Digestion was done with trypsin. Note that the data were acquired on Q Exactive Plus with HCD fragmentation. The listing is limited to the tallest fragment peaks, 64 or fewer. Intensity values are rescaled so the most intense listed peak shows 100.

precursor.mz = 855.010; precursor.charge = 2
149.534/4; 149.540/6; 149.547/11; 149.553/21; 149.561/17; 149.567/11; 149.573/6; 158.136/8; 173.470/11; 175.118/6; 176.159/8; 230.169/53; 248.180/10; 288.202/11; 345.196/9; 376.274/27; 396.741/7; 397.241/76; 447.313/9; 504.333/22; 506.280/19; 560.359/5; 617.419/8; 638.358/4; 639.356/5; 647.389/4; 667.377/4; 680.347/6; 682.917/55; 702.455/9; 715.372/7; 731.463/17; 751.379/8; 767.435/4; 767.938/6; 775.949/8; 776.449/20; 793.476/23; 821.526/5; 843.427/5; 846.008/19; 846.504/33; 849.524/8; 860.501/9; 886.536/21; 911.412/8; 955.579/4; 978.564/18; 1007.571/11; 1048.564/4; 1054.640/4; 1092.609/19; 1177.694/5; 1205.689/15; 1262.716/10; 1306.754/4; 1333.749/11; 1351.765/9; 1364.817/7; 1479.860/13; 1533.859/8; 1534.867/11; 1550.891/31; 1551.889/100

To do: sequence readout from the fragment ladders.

Neutral precursor mass: 1708.005 Da, from m/z 855.010 at charge 2+.

y series read C-terminus first; origin at water plus a proton (19.018):
y1 376.274: +357.256 = K(+229.16)
y2 447.313: +71.039 = A
y3 504.333: +57.020 = G
y4 617.419: +113.086 = L/I
y5 731.463: +114.044 = N
y6 860.501: +129.038 = E
y7 1007.571: +147.070 = F
y8 1364.817: +357.246 = K(+229.16)
Beyond the last y ion, up to the whole peptide (MH+): 344.20 = D with the terminal +229.16

Stepping through the b ions from the N-terminus, beginning from a proton (1.007):
b1 345.196: +344.189 = D with the terminal +229.16
b2 702.455: +357.259 = K(+229.16)
b3 849.524: +147.069 = F
b4 978.564: +129.040 = E
b5 1092.609: +114.045 = N
b6 1205.689: +113.080 = L/I
b7 1262.716: +57.027 = G
b8 1333.749: +71.033 = A
MH+ - H2O - last b ion: 357.25 = K(+229.16)

Assigned peptide [TMT6plex]-DK[TMT6plex]FENLGAK[TMT6plex], theoretical mass 1708.013 Da. The steps do not tell L from I, so the letters chosen there are not shown by the ladders.

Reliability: near certain
Fragment matches:
ion	m/z
whole tag	230.169
b1	345.196
y1	376.274
y2	447.313
y3	504.333
y4	617.419
b8(2+)	667.377
y8(2+)	682.917
b2	702.455
y5	731.463
a3	821.526
precursor-H2O(2+)	846.008
precursor-NH3(2+)	846.504
b3	849.524
y6	860.501
b4	978.564
y7	1007.571
b5	1092.609
a6	1177.694
b6	1205.689
b7	1262.716
b8	1333.749
y8	1364.817